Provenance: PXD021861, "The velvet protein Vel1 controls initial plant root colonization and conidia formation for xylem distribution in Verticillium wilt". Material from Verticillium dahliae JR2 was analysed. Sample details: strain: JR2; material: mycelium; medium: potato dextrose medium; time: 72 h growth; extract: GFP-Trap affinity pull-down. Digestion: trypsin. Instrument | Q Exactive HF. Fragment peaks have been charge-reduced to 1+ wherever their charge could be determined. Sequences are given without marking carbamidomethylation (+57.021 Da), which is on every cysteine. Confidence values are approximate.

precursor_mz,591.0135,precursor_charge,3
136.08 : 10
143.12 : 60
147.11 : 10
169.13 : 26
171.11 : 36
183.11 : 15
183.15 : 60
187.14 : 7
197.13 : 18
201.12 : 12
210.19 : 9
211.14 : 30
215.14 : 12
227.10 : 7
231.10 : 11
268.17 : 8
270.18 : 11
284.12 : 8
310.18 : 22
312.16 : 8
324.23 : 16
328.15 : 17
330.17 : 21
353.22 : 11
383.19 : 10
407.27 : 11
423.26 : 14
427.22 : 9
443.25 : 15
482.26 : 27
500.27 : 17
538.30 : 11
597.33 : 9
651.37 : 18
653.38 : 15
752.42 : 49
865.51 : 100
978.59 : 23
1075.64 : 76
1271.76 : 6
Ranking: {"AVVTEPVPILTLDLYK": "99%"}
PTMs: none
Formula: C84H139N17O24
Precursor error: +0.4 ppm
Intensity explained: 95%
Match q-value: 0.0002
Protein match: HNRNP arginine N-methyltransferase (BJF96_g2242, A0A444S8E5)
Position in protein: 215-230
Species: Verticillium dahliae
Neutral mass: 1770.019 Da
Labelled peaks: 136.08 imm. Y | 143.12 a2 | 147.11 y1 | 169.13 int(PV-CO) | 171.11 b2 | 183.11 int(VT-H2O) | 183.15 int(PI-CO) | 187.14 int(LT-CO) | 197.13 int(PV) | 201.12 int(VT) | 211.14 int(PI) | 215.14 int(LT) | 227.10 int(EP) | 231.10 int(TE) | 270.18 b3 | 310.18 y2 | 312.16 int(VTE-H2O) | 324.23 int(PIL) | 328.15 int(TEP) | 330.17 int(VTE) | 353.22 b4-H2O | 407.27 int(PVPI) | 423.26 y3 | 427.22 int(VTEP) | 443.25 int(LTLD) | 482.26 b5-H2O | 500.27 b5 | 597.33 b6 | 651.37 y5 | 653.38 int(PILTLD) | 752.42 y6 | 865.51 y7 | 978.59 y8 | 1075.64 y9 | 1271.76 y11